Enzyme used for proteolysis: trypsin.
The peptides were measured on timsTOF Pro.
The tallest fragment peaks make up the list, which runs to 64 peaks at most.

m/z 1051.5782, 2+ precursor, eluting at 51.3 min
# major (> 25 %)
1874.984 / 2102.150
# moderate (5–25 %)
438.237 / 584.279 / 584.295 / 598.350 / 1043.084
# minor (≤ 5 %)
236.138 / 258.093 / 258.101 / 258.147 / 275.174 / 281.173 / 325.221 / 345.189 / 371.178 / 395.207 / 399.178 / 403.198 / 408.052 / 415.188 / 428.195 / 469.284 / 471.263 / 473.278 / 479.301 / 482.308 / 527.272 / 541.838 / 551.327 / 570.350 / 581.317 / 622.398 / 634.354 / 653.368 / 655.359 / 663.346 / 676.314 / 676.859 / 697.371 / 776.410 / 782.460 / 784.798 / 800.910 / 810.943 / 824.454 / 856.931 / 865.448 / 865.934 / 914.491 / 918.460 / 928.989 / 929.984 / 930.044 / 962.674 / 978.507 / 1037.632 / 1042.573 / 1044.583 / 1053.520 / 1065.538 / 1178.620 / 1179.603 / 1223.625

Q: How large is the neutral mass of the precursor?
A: 2101.142 Da [(m/z − 1.00728) × 2].

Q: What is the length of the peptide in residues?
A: It contains 18 residues.

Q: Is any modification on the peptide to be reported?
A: Reportable modification: yes; carbamidomethylation on C4.

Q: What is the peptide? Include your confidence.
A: VKPC[Carbamidomethyl]IGGVILFHETLYQK - 99%

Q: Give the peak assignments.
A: [(258.093, "PC[Carbamidomethyl] internal"), (258.147, "y2-NH3"), (275.174, "y2"), (325.221, "b3"), (371.178, "PC[Carbamidomethyl]I internal"), (428.195, "PC[Carbamidomethyl]IG internal"), (438.237, "y3"), (551.327, "y4"), (581.317, "b5-NH3"), (598.350, "b5"), (634.354, "y5-H2O"), (655.359, "b6"), (776.410, "b14²⁺"), (824.454, "b15-NH3²⁺"), (914.491, "b16²⁺"), (918.460, "y7"), (928.989, "y16-H2O²⁺"), (978.507, "b17²⁺"), (1037.632, "b10"), (1042.573, "precursor-H2O²⁺"), (1043.084, "precursor-NH3²⁺"), (1065.538, "y8"), (1178.620, "y9"), (1874.984, "y16"), (2102.150, "precursor")]